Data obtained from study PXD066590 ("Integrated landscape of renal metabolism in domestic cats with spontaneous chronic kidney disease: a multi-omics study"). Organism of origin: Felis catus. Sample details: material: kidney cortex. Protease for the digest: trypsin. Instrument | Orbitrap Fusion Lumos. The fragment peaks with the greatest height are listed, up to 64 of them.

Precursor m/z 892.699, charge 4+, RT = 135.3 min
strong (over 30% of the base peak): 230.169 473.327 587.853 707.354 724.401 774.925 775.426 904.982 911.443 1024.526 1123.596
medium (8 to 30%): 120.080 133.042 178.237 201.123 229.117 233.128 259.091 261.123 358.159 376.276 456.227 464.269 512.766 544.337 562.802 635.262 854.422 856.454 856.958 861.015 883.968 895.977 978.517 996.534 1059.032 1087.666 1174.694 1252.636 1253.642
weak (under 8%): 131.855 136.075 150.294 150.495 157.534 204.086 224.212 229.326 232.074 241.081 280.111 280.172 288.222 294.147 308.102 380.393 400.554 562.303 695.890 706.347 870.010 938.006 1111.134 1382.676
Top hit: [TMT6plex]-YAQDFGLVEEAC[Carbamidomethyl]FPYTGTDSPC[Carbamidomethyl]K[TMT6plex]PK[TMT6plex], firm, 99%
Modifications: a TMT 6/10/11-plex tag on the N-terminus, carbamidomethylation on C12, carbamidomethylation on C22, a TMT 6/10/11-plex tag on K23 and a TMT 6/10/11-plex tag on K25 | Matched intensity: 79% | Bonds covered: 17 of 24 | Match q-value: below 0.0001 | Observed mass: 3566.767 Da | Residues whose order the peaks leave open: Y1-A2, Q3-D4, E10-C12, T18-D19, P21-K23
Assigned peaks: imm(F) = 120.08 | imm(C(cam)) = 133.04 | imm(Y) = 136.08 | VE-CO internal = 201.12 | VE internal = 229.12 | whole tag = 230.17 | AC[Carbamidomethyl] internal = 232.07 | PY-CO internal = 233.13 | EE-H2O internal = 241.08 | EE internal = 259.09 | PY internal = 261.12 | VEE internal = 358.16 | y_1 = 376.28 | b_2 = 464.27 | y_2 = 473.33 | y_5 2+ = 544.34 | y_6 2+ = 587.85 | PYTGTD internal = 635.26 | y_8 2+ = 695.89 | b_4 = 707.35 | y_9 2+ = 724.40 | y_10 2+ = 774.93 | y_10 2+ isotope = 775.43 | b_5 = 854.42 | y_11 2+ = 856.45 | y_11 2+ isotope = 856.96 | y_12-H2O 2+ = 895.98 | y_12 2+ = 904.98 | b_6 = 911.44 | y_13 2+ = 978.52 | a_7 = 996.53 | b_7 = 1024.53 | y_5 = 1087.67 | b_8 = 1123.60 | y_6 = 1174.69 | b_9 = 1252.64 | b_9 isotope = 1253.64